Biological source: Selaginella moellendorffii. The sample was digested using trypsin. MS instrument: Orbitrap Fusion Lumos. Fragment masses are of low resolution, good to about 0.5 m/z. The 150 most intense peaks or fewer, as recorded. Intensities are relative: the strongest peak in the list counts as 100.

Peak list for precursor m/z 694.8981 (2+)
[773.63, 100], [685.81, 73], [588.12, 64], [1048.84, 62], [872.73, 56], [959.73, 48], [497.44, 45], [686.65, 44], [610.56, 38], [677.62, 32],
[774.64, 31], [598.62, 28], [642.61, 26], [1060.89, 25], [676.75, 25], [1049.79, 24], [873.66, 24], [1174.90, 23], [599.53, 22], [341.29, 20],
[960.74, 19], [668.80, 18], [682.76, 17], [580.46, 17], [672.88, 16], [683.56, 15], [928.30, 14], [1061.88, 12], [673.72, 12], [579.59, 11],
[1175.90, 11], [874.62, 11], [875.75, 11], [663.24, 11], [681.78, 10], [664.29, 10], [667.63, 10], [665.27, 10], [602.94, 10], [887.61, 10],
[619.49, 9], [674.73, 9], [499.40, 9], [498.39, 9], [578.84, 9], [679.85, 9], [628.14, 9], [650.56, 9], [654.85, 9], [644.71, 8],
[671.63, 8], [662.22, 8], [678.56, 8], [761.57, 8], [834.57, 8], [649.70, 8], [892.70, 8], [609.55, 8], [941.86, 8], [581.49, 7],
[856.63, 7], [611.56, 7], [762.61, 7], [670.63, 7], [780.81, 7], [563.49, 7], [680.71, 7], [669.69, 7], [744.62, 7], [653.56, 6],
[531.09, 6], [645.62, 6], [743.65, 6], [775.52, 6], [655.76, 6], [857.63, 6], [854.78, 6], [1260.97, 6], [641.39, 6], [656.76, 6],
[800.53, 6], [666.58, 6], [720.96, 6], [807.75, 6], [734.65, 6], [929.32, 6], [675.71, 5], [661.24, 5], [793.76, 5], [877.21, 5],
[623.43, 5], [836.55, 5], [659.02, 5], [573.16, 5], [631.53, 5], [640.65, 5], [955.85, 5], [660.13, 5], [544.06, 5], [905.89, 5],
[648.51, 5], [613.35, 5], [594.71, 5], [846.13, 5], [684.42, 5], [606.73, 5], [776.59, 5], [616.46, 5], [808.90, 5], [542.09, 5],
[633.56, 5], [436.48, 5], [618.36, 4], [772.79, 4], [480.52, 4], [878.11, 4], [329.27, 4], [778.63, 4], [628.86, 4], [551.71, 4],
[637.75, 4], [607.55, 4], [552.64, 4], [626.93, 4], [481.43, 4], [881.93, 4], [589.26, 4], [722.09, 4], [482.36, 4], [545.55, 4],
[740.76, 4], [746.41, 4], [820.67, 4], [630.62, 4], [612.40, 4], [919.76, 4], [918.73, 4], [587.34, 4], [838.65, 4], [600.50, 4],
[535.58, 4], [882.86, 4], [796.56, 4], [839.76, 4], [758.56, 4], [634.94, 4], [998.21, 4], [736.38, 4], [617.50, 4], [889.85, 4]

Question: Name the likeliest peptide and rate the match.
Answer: TLNTSVYIRPPK
Posterior probability: 99%

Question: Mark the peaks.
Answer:
329.27 b(3)
341.29 y(3)
497.44 y(4)
498.39 y(4) isotope
499.40 b(5)-H2O
588.12 y(10)^2
610.56 y(5)
611.56 y(5) isotope
616.46 b(6)
644.71 y(11)^2
685.81 parent-H2O^2
761.57 b(7)-H2O
773.63 y(6)
774.64 y(6) isotope
872.73 y(7)
873.66 y(7) isotope
892.70 b(8)
959.73 y(8)
960.74 y(8) isotope
1048.84 b(9)
1049.79 b(9) isotope
1060.89 y(9)
1061.88 y(9) isotope
1174.90 y(10)
1175.90 y(10) isotope

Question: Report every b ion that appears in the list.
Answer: b3, b6, b8 and b9.

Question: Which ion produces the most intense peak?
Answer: m/z 773.63, ion y(6), the last 6 residues (YIRPPK), charge 1+.